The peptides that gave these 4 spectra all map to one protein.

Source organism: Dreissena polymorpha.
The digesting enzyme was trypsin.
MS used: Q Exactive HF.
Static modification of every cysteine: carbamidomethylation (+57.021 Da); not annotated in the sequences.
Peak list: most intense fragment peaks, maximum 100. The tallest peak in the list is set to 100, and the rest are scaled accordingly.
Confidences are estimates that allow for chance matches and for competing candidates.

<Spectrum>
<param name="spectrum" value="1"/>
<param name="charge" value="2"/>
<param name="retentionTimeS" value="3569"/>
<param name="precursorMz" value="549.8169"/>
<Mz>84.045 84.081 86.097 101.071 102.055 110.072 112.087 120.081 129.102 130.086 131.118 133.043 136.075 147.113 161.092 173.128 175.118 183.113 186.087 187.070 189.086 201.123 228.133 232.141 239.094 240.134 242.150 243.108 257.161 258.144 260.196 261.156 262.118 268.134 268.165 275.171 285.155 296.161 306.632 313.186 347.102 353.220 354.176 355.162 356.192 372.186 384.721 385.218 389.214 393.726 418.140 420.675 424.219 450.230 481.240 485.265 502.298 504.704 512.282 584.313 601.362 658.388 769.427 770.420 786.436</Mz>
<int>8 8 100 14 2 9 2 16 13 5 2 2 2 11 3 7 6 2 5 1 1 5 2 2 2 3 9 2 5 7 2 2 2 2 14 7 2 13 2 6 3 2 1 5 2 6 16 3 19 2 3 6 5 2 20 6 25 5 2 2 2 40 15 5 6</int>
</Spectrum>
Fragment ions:
y1 +K: 147.113
y2 +Q: 275.171
y3 +N: 389.214
y4 +L: 502.298
y5 +V: 601.362
y6 +G: 658.388
y7^2+ +Q: 393.726
b3 +QAI: 313.186
y1-H2O: 129.102
y1-NH3: 130.086
y2-H2O: 257.161
y2-NH3: 258.144
y3-NH3: 372.186
y7-NH3: 769.427
y7-NH3^2+: 385.218
b3-NH3: 296.161
b4-NH3: 424.219
b5-NH3: 481.240
a1: 101.071
internal-QG: 186.087
internal-LN: 228.133
internal-IQ: 242.150
internal-NQ: 243.108
internal-QGV: 285.155
internal-LNQ: 356.192
imm Q-NH3: 84.045
imm K-NH3: 84.081
imm L/I: 86.097
Best candidate: QAIQGVLNQK (almost certain, 99%)

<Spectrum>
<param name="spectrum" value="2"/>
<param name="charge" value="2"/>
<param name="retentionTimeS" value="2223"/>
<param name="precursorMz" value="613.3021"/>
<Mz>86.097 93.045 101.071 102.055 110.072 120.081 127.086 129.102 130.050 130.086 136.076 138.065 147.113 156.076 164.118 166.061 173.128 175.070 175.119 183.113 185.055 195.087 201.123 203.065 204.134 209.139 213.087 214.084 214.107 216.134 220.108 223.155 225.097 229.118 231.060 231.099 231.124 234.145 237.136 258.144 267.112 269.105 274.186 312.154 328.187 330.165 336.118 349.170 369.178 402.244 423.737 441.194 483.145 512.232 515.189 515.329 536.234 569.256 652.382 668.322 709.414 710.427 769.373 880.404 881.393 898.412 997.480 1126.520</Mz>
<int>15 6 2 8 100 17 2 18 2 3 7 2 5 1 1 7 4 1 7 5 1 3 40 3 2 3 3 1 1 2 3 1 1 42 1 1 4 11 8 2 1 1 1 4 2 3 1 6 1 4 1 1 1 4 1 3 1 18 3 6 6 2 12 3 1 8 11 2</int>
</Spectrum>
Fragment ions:
y1 +K: 147.113
y2 +S: 234.145
y3 +D: 349.170
y4 +Y: 512.232
y5 +G: 569.256
y6 +V: 668.322
y7 +T: 769.373
y8 +E: 898.412
y9 +V: 997.480
y10 +E: 1126.520
b2 +VE: 229.118
b3 +V: 328.187
y1-H2O: 129.102
y1-NH3: 130.086
y2-H2O: 216.134
y8-H2O: 880.404
y8-NH3: 881.393
y8-NH3^2+: 441.194
a2: 201.123
internal-DS-CO: 175.070
internal-DS-H2O: 185.055
internal-DS: 203.065
internal-ET-H2O: 213.087
internal-ET: 231.099
internal-TVG: 258.144
internal-VET-H2O: 312.154
internal-VET: 330.165
internal-GYD: 336.118
imm E: 102.055
imm Y: 136.076
Best candidate: VEVETVGYDSK (almost certain, 99%)

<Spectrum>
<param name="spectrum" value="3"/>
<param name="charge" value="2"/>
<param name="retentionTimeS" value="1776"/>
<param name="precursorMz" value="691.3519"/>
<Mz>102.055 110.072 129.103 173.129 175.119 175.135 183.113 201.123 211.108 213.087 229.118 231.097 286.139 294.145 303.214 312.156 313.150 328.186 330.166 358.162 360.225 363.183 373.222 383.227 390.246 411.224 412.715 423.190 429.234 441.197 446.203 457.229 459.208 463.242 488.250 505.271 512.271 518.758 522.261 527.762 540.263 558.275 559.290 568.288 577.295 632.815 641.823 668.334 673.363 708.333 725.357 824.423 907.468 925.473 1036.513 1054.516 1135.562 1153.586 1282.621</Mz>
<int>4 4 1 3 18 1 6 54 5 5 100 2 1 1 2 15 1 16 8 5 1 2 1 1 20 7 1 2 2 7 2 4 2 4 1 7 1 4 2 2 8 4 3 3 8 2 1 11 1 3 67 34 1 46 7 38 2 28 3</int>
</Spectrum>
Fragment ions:
y1 +R: 175.119
y2 +K: 303.214
y3 +S: 390.246
y4 +D: 505.271
y5 +Y: 668.334
y6 +G: 725.357
y6^2+: 363.183
y7 +V: 824.423
y7^2+: 412.715
y8 +T: 925.473
y8^2+: 463.242
y9 +E: 1054.516
y9^2+: 527.762
y10 +V: 1153.586
y10^2+: 577.295
y11 +E: 1282.621
y11^2+: 641.823
b2 +VE: 229.118
b3 +V: 328.186
b4 +E: 457.229
b5 +T: 558.275
y3-NH3: 373.222
y4-NH3: 488.250
y6-NH3: 708.333
y8-H2O: 907.468
y9-H2O: 1036.513
y9-H2O^2+: 518.758
y10-H2O^2+: 568.288
y11-H2O^2+: 632.815
b2-H2O: 211.108
b5-H2O: 540.263
a2: 201.123
a4: 429.234
internal-ET-H2O: 213.087
internal-ET: 231.097
internal-VET-H2O: 312.156
internal-VET: 330.166
internal-EVE: 358.162
internal-EVET: 459.208
imm E: 102.055
Best candidate: VEVETVGYDSKR (almost certain, 99%)

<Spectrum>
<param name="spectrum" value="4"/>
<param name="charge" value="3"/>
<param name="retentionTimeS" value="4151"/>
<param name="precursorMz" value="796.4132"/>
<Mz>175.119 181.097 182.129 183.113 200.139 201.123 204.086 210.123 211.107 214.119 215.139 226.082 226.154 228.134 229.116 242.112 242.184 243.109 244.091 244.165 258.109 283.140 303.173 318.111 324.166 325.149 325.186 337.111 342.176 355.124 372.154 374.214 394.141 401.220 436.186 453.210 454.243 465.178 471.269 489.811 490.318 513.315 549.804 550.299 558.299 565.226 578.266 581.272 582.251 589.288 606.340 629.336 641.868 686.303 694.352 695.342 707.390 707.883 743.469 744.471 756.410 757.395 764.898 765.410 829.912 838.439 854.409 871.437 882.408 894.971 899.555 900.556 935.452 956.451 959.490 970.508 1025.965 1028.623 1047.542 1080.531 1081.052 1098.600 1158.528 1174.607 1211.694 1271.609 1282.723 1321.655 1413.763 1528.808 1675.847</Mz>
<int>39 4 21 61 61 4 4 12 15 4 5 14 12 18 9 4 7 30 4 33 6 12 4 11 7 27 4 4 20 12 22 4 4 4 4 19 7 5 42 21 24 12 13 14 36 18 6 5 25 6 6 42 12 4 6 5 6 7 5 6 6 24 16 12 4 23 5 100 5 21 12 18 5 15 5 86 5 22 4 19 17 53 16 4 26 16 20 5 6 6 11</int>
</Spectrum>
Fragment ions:
y1 +R: 175.119
y2 +Q: 303.173
y3 +A: 374.214
y4 +P: 471.269
y5 +S: 558.299
y6 +A: 629.336
y7 +Q: 757.395
y8 +N: 871.437
y9 +V: 970.508
y10 +K: 1098.600
y10^2+: 549.804
y11 +L: 1211.694
y11^2+: 606.340
y12 +A: 1282.723
y12^2+: 641.868
y13 +M: 1413.763
y13^2+: 707.390
y14 +D: 1528.808
y14^2+: 764.898
y15 +F: 1675.847
y15^2+: 838.439
y16^2+ +L: 894.971
y17^2+ +E: 959.490
y19^2+ +NQ: 1080.531
b2 +QV: 228.134
b3 +N: 342.176
y4-NH3: 454.243
y8-NH3: 854.409
y15-NH3^2+: 829.912
b2-H2O: 210.123
b2-NH3: 211.107
b3-H2O: 324.166
b3-NH3: 325.149
b4-NH3: 453.210
b5-H2O: 581.272
b5-NH3: 582.251
b6-H2O: 694.352
b6-NH3: 695.342
b8-H2O: 956.451
b10-H2O: 1158.528
b11-H2O: 1271.609
a2: 200.139
internal-VN: 214.119
internal-LK: 242.184
internal-NQ: 243.109
internal-QE: 258.109
internal-DMA: 318.111
internal-NQE: 372.154
internal-FDM: 394.141
internal-FDMA: 465.178
Best candidate: QVNQELFDMALKVNQASPAQR (almost certain, 99%)

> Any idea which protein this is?
Alpha-macroglobulin receptor-binding domain-containing protein (DPMN_187016, A0A9D4DN83).

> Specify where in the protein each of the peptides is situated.
QAIQGVLNQK (98-107), QVNQELFDMALKVNQASPAQR (245-265), VEVETVGYDSK (292-302), VEVETVGYDSKR (292-303).

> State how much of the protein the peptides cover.
The covered part amounts to 43 of 332 residues (13%).